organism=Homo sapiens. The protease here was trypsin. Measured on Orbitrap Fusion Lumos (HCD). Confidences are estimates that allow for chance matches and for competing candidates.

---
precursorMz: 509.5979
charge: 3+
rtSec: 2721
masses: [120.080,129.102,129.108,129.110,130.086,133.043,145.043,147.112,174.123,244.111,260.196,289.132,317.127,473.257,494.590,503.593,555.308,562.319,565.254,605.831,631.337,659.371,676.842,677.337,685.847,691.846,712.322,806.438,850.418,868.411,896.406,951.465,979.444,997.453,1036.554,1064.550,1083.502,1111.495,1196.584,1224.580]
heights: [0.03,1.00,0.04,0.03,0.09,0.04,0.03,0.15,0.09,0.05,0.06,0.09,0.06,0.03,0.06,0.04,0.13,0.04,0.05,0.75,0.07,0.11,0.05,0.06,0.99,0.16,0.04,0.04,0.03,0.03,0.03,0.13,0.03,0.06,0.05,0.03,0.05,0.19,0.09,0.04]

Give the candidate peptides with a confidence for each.
#1 (+57.02)-VC(+57.02)TFRFPSTNIK (strong)

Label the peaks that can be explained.
120.080 is imm F | 129.102 is a1 | 130.086 is y1-NH3 | 133.043 is imm C(cam) | 147.112 is y1 | 260.196 is y2 | 289.132 is a2 | 317.127 is b2 | 473.257 is y8-NH3++ | 503.593 is precursor-H2O+++ | 555.308 is y9++ | 562.319 is y5 | 565.254 is int(C(+57.02)TFR) | 605.831 is y10++ | 659.371 is y6 | 676.842 is y11-H2O++ | 677.337 is y11-NH3++ | 685.847 is y11++ | 806.438 is y7 | 868.411 is b6

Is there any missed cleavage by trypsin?
After R5; 1 in total.

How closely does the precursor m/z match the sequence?
That is an error of +0.5 ppm, since the calculated m/z is 509.5977.

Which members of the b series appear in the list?
b2 and b6.

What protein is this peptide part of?
Forkhead box protein K2 (FOXK2, Q01167), residues 140 to 151.